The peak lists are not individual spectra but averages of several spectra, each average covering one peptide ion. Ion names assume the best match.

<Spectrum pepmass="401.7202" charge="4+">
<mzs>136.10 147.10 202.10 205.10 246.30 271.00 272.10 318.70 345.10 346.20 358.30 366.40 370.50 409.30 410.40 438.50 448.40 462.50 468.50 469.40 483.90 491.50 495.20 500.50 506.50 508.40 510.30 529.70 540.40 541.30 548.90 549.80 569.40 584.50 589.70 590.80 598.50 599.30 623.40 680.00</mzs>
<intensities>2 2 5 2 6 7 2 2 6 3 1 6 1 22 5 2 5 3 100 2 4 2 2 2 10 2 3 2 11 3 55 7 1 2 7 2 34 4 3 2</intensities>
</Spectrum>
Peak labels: 246.30 -> y2 +VK, 409.30 -> y3 +Y, 508.40 -> y4 +V, 623.40 -> y5 +D, 468.50 -> y11³⁺, 506.50 -> y12³⁺ +N, 202.10 -> b2 +SN, 548.90 -> b9²⁺, 598.50 -> b10²⁺ +V, 136.10 -> imm. Y, 410.40 -> y3+i
Sequence: SNPIRHLYDVYVK, firm, 99%
Chemical formula: C74H114N20O20
Intensity explained: 72%
Bonds covered: 6 of 12

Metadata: Material from Schizosaccharomyces pombe was analysed. Fragmentation method: CID. Fragments were measured at unit resolution, so match them within 0.5 m/z.